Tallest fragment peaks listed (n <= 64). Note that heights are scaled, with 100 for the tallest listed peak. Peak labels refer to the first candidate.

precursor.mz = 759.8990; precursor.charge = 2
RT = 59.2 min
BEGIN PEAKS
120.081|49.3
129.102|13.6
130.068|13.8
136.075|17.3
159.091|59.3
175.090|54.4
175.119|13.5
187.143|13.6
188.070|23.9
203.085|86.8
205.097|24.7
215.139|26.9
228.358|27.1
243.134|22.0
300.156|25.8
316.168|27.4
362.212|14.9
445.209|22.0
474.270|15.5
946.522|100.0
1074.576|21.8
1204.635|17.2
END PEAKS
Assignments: 120.081 -> Imm-F | 129.102 -> y1-H2O | 175.090 -> a2 | 203.085 -> b2 | 215.139 -> internal-LE-CO | 243.134 -> internal-LE | 300.156 -> internal-LEG | 316.168 -> b3 | 445.209 -> b4 | 946.522 -> y8 | 1074.576 -> y10
What it could be:
* MALEGAPFAEIELK, probability 0.90
Modifications: none
Elemental formula: C69H111N15O21S
Monoisotopic mass: 1517.7800 Da
Error: +2.3 ppm
Bonds covered: 4 of 13
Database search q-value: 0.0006
Source protein: DNA replication and repair protein RecF (recF, B8GXP9)
Neutral mass: 1517.783 Da

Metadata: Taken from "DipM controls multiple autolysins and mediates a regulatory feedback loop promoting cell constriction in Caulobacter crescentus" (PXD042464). Taxonomy: Caulobacter vibrioides. Sample conditions: strain: NA1000 derivative; material: cells; extract: anti-FLAG co-immunoprecipitation after formaldehyde crosslinking. Proteins were subjected to digestion with trypsin. Instrument: Q Exactive Plus (fragmentation by HCD).